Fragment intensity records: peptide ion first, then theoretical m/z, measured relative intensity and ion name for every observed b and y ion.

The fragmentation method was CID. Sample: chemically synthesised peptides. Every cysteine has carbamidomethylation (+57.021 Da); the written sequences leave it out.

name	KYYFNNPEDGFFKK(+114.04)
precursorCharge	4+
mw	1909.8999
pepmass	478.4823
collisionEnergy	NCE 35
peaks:
'541.27': 100 y8++,
'361.18': 70 y8+++,
'415.70': 19 b6++,
'455.23': 17 b3,
'586.26': 14 b9++,
'602.30': 12 b4,
'399.20': 11 y9+++,
'464.22': 11 b7++,
'598.29': 11 y9++,
'342.20': 8 y4++,
'594.94': 8 y13+++,
'358.67': 7 b5++,
'716.34': 7 b5,
'830.38': 7 b6,
'428.22': 6 y6++,
'389.25': 5 y2,
'528.74': 5 b8++,
'550.92': 5 b13+++,
'261.16': 4 y1,
'437.21': 4 y10+++,
'536.32': 3 y3,
'292.17': 2 b2,
'370.71': 2 y5++,
'486.23': 2 y11+++,
'492.74': 2 y7++,
'540.59': 2 y12+++,
'614.77': 2 b10++,
'810.38': 2 y12++,
'825.88': 2 b13++,
'228.12': 1 b3++,
'247.47': 1 y5+++,
'301.65': 1 b4++,
'655.31': 1 y10++,
'688.30': 1 b11++,
'728.85': 1 y11++

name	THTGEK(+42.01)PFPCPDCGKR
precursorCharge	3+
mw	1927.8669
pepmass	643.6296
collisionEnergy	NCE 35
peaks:
'845.89': 100 y14++,
'989.43': 58 y8,
'495.22': 57 y8++,
'795.36': 49 y13++,
'732.35': 38 y6,
'940.45': 22 b8,
'696.33': 21 b6,
'635.29': 17 y5,
'617.28': 16 y10++,
'239.11': 14 b2,
'599.27': 12 b10++,
'702.33': 12 y11++,
'340.16': 9 b3,
'892.38': 9 y7,
'520.27': 8 y4,
'260.64': 7 y4++,
'366.68': 7 y6++,
'397.18': 7 b4,
'470.73': 7 b8++,
'568.75': 5 y9++,
'348.67': 4 b6++,
'519.26': 4 b9++,
'526.23': 3 b5,
'766.85': 3 y12++,
'1233.55': 3 y10,
'318.15': 2 y5++,
'360.24': 2 y3,
'446.69': 2 y7++,
'785.33': 2 b13++,
'813.84': 2 b14++,
'877.88': 2 b15++,
'914.42': 2 y15++,
'1409.62': 2 b12,
'199.10': 1 b4++,
'303.21': 1 y2,
'793.38': 1 b7,
'1197.54': 1 b10

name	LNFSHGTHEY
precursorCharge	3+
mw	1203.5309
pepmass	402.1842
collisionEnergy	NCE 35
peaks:
'489.21': 100 y8++,
'546.23': 74 y9++,
'228.13': 13 b2,
'415.68': 8 y7++,
'372.16': 6 y6++,
'512.24': 5 b9++,
'447.71': 4 b8++,
'182.08': 2 y1,
'448.18': 2 y3,
'606.25': 2 y5,
'300.15': 1 b5++,
'311.12': 1 y2,
'375.20': 1 b3

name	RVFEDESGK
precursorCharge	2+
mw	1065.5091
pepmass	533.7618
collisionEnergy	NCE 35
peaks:
'647.31': 100 b5,
'420.21': 55 y4,
'776.36': 50 b6,
'291.17': 38 y3,
'920.41': 25 b8,
'460.71': 23 b8++,
'863.39': 19 b7,
'403.25': 13 b3,
'204.13': 11 y2,
'811.35': 5 y7,
'910.42': 5 y8,
'455.71': 4 y8++,
'256.18': 3 b2,
'664.28': 2 y6

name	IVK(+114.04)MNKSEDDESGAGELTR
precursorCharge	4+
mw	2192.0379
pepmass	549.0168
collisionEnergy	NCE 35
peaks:
'774.35': 100 b13++,
'575.31': 65 y5,
'389.25': 50 y3,
'540.25': 41 b14+++,
'602.27': 41 b16+++,
'809.87': 38 b14++,
'518.29': 23 y4,
'639.78': 21 y12++,
'702.33': 20 b11++,
'838.38': 17 b15++,
'902.90': 17 b16++,
'516.57': 16 b13+++,
'673.65': 16 b18+++,
'745.84': 15 b12++,
'276.17': 14 y2,
'288.16': 12 y5++,
'497.56': 10 b12+++,
'559.26': 10 b15+++,
'703.37': 10 y7,
'646.35': 8 y6,
'395.71': 7 y8++,
'323.68': 6 y6++,
'352.19': 6 y7++,
'468.55': 6 b11+++,
'637.81': 6 b10++,
'536.58': 5 y15+++,
'175.12': 3 y1,
'276.83': 3 b6+++,
'458.26': 3 b7++,
'522.78': 3 b8++,
'586.34': 3 b4,
'660.97': 3 y17+++,
'693.99': 3 y18+++,
'790.41': 3 y8,
'213.16': 2 b2,
'414.74': 2 b6++,
'460.23': 2 y9++,
'498.56': 2 y14+++,
'580.29': 2 b9++,
'683.29': 2 y13++,
'195.13': 1 y3++,
'455.30': 1 b3,
'700.38': 1 b5,
'747.34': 1 y14++

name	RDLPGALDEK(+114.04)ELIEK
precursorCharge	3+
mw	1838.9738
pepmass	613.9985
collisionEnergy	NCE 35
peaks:
'723.41': 100 b7,
'838.44': 83 b8,
'502.32': 58 y4,
'847.44': 56 b14++,
'385.22': 55 b3,
'631.37': 51 y5,
'559.29': 48 y8++,
'389.24': 43 y3,
'726.38': 40 b12++,
'539.29': 34 b5,
'1117.57': 31 y8,
'873.50': 30 y6,
'276.16': 29 y2,
'782.92': 29 b13++,
'967.48': 25 b9,
'272.14': 22 b2,
'1002.55': 16 y7,
'437.26': 15 y6++,
'669.84': 13 b11++,
'842.44': 13 y14++,
'728.39': 11 y12++,
'305.67': 6 b6++,
'605.31': 6 b10++,
'651.35': 5 y10++,
'784.93': 5 y13++,
'482.27': 4 b4,
'484.25': 4 b9++,
'362.21': 3 b7++,
'1230.66': 3 y9,
'241.64': 2 b4++,
'419.72': 2 b8++,
'195.12': 1 y3++,
'679.86': 1 y11++,
'1209.62': 1 b10

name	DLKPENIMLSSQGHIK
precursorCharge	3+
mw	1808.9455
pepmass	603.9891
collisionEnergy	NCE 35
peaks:
'727.38': 100 y13++,
'756.40': 74 y7,
'582.34': 57 y5,
'810.44': 44 b7,
'869.48': 44 y8,
'669.37': 37 y6,
'791.42': 29 y14++,
'941.48': 28 b8,
'832.43': 26 b15++,
'527.78': 25 b9++,
'454.27': 23 b4,
'697.35': 21 b6,
'471.24': 19 b8++,
'500.77': 17 y9++,
'435.25': 14 y8++,
'571.30': 14 b10++,
'583.31': 14 b5,
'775.89': 14 b14++,
'378.70': 12 y7++,
'1000.52': 10 y9,
'357.21': 8 b3,
'397.26': 7 y3,
'260.20': 6 y2,
'557.31': 6 y10++,
'707.36': 6 b13++,
'335.19': 5 y6++,
'199.13': 4 y3++,
'229.12': 4 b2,
'678.85': 4 y12++,
'1054.56': 4 b9,
'291.67': 3 y5++,
'405.72': 3 b7++,
'847.97': 3 y15++,
'227.64': 2 y4++,
'292.16': 2 b5++,
'349.18': 2 b6++,
'614.82': 2 b11++,
'1141.59': 1 b10

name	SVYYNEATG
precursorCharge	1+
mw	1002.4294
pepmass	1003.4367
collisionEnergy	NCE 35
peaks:
'928.40': 100 b8,
'817.34': 75 y7,
'827.36': 71 b7,
'756.32': 54 b6,
'654.27': 20 y6,
'491.21': 9 y5,
'627.28': 9 b5,
'513.23': 4 b4,
'350.17': 3 b3

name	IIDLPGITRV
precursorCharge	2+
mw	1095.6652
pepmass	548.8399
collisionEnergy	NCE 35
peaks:
'642.39': 100 y6,
'870.50': 44 y8,
'455.29': 41 b4,
'342.20': 33 b3,
'490.30': 25 b9++,
'227.18': 13 b2,
'375.24': 7 y3,
'755.48': 7 y7,
'722.44': 3 b7,
'274.19': 2 y2,
'321.70': 2 y6++,
'492.30': 2 y9++,
'378.24': 1 y7++,
'488.32': 1 y4

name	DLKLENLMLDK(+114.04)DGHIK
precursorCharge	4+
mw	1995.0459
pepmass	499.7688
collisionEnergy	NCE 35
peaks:
'585.80': 100 y9++,
'520.28': 53 y8++,
'589.99': 48 y14+++,
'713.38': 16 b6,
'390.87': 15 y9+++,
'463.74': 15 y7++,
'642.34': 11 y10++,
'826.47': 11 b7,
'413.74': 8 b7++,
'714.38': 7 b11++,
'406.22': 6 y6++,
'466.58': 6 y11+++,
'470.30': 5 b4,
'479.26': 5 b8++,
'617.32': 5 b15+++,
'229.12': 4 b2,
'347.19': 4 y8+++,
'357.21': 4 b3,
'599.34': 4 b5,
'428.56': 3 y10+++,
'454.28': 3 y4,
'227.64': 2 y4++,
'397.26': 2 y3,
'547.29': 2 y13+++,
'699.36': 2 y11++,
'771.90': 2 b12++,
'300.17': 1 b5++,
'535.80': 1 b9++,
'569.30': 1 y5,
'593.31': 1 b10++,
'627.68': 1 y15+++

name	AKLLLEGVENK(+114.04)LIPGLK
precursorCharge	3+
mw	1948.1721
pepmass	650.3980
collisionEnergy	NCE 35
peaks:
'414.27': 100 y4,
'539.39': 73 b5,
'875.53': 73 y15++,
'640.44': 62 y6,
'641.38': 55 y11++,
'426.31': 53 b4,
'768.46': 48 b13++,
'818.99': 41 y14++,
'612.87': 32 y10++,
'824.52': 29 b8,
'313.22': 25 b3,
'527.36': 25 y5,
'762.44': 24 y13++,
'711.92': 18 b12++,
'845.50': 17 b15++,
'816.99': 16 b14++,
'705.90': 14 y12++,
'668.43': 12 b6,
'953.57': 12 b9,
'725.46': 11 b7,
'882.58': 10 y7,
'902.04': 10 b16++,
'441.79': 9 y7++,
'498.81': 9 y8++,
'563.33': 9 y9++,
'200.14': 6 b2,
'260.20': 4 y2,
'270.20': 4 b5++,
'317.22': 4 y3,
'996.62': 4 y8,
'1067.61': 4 b10,
'412.77': 3 b8++,
'534.31': 3 b10++,
'1125.66': 3 y9,
'1224.73': 3 y10,
'477.29': 2 b9++,
'655.38': 2 b11++,
'320.72': 1 y6++,
'939.57': 1 y16++,
'1281.75': 1 y11

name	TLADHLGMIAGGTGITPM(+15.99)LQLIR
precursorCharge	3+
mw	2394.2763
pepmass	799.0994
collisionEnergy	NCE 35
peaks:
'886.52': 100 y7,
'755.39': 87 b16++,
'987.57': 77 y8,
'704.87': 42 b15++,
'443.76': 27 y7++,
'494.29': 26 y8++,
'1111.09': 22 b22++,
'648.32': 19 b14++,
'998.01': 15 b20++,
'789.47': 14 y6,
'1100.65': 14 y9,
'1054.55': 13 b21++,
'1157.67': 13 y10,
'778.95': 11 y15++,
'1023.53': 10 b10,
'401.20': 9 b4,
'529.35': 9 y4,
'722.40': 9 y14++,
'952.49': 9 b9,
'629.86': 7 y11++,
'642.43': 7 y5,
'708.37': 7 b7,
'933.98': 7 b19++,
'1408.73': 7 b15,
'686.88': 6 y13++,
'1055.56': 6 y20++,
'1295.64': 6 b14,
'550.83': 5 y9++,
'579.34': 5 y10++,
'651.35': 5 b6,
'1238.62': 5 b13,
'1509.77': 5 b16,
'288.20': 4 y2,
'619.81': 4 b13++,
'658.37': 4 y12++,
'839.41': 4 b8,
'1080.55': 4 b11,
'929.52': 3 y18++,
'1137.57': 3 b12,
'395.24': 2 y6++,
'538.26': 2 b5,
'540.78': 2 b11++,
'569.29': 2 b12++,
'872.98': 2 y17++,
'1091.08': 2 y21++,
'1258.72': 2 y11,
'512.27': 1 b10++

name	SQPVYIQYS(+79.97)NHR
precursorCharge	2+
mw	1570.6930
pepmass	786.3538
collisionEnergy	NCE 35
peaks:
'688.37': 100 b6,
'630.28': 55 y9++,
'678.81': 55 y10++,
'756.28': 10 y5,
'742.84': 8 y11++,
'997.43': 7 y7,
'1356.61': 6 y10,
'593.22': 5 y4,
'1160.49': 5 y8,
'412.22': 3 b4,
'426.22': 3 y3,
'575.28': 3 b5,
'979.49': 3 b8,
'1259.56': 3 y9,
'312.18': 2 y2,
'580.75': 2 y8++,
'816.43': 2 b7,
'442.67': 1 y6++,
'499.22': 1 y7++,
'699.30': 1 b11++,
'884.34': 1 y6,
'1397.59': 1 b11